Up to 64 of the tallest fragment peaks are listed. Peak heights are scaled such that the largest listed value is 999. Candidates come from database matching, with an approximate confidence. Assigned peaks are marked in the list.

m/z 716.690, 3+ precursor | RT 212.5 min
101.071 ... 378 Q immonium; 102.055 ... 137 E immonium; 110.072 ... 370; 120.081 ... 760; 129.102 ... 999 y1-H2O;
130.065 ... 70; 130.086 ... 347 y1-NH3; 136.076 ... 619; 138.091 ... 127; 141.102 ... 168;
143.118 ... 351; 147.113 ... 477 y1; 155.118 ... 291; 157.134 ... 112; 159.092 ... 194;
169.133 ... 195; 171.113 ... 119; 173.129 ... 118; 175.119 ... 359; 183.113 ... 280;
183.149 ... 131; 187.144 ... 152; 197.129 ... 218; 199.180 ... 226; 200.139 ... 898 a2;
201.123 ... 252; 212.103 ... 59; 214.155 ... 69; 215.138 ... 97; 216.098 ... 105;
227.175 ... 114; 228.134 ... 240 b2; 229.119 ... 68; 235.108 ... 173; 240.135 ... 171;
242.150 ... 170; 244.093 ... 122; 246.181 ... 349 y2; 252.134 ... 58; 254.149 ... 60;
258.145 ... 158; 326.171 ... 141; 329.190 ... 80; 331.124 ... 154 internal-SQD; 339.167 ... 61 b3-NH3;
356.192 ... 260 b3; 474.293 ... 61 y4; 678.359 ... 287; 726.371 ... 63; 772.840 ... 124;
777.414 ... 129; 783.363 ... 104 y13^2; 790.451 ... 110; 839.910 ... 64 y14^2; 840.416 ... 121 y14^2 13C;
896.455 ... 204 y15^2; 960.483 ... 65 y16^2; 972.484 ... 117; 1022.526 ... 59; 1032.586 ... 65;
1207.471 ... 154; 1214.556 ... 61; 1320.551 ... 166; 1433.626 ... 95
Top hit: NLQLLMDRVDEMSQDIVK selected as M+1
ID confidence: strong
Modified residues: none
Calculated mass: 2146.0762 Da
Share of listed intensity explained: 38%
Bonds covered: 7 of 17
Source protein: Eukaryotic translation initiation factor 3 subunit H (EIF3H, O15372)

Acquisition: Sample origin: Homo sapiens. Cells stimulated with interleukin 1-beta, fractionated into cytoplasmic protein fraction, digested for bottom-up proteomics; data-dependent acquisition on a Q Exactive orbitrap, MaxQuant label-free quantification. Experimental condition: material: primary fibroblasts; treatment: interleukin 1-beta; extract: cytoplasmic fraction; method: Q Exactive, data-dependent, label-free. The peptides come from proteins digested with trypsin. Fragmentation | HCD.